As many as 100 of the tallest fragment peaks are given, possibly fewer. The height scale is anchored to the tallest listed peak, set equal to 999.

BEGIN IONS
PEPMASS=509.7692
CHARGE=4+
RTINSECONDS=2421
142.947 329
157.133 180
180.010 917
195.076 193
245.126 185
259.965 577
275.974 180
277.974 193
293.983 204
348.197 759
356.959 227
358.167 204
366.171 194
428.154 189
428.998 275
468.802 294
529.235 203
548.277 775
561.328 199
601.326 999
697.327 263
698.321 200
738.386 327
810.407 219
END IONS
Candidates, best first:
* LDHYVSLITQQHPIESR - 90%
Modified residues: none | Mass error: -0.5 ppm | Explained intensity: 41% | Bonds covered: 6 of 16 | Protein: RQC trigger complex helicase SLH1 (SLH1, P53327) | Location: 690-706 | Measured neutral mass: 2035.048 Da
Peak annotations: y2-NH3 at 245.126, b6(2+) at 358.167, b3 at 366.171, b4 at 529.235, y9(2+) at 548.277, y5 at 601.326, b6-H2O at 697.327, y6 at 738.386, b7-H2O at 810.407

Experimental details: Species sampled: Saccharomyces cerevisiae. Experimental condition: strain: BY4741; material: cells; genotype: NAT3-protein A tagged; treatment: bait Nat3p (NatB); extract: IgG affinity purification of translating ribosomes (sel-TRAP). The digesting enzyme was trypsin. The instrument in this experiment was Q Exactive; ions were fragmented by HCD.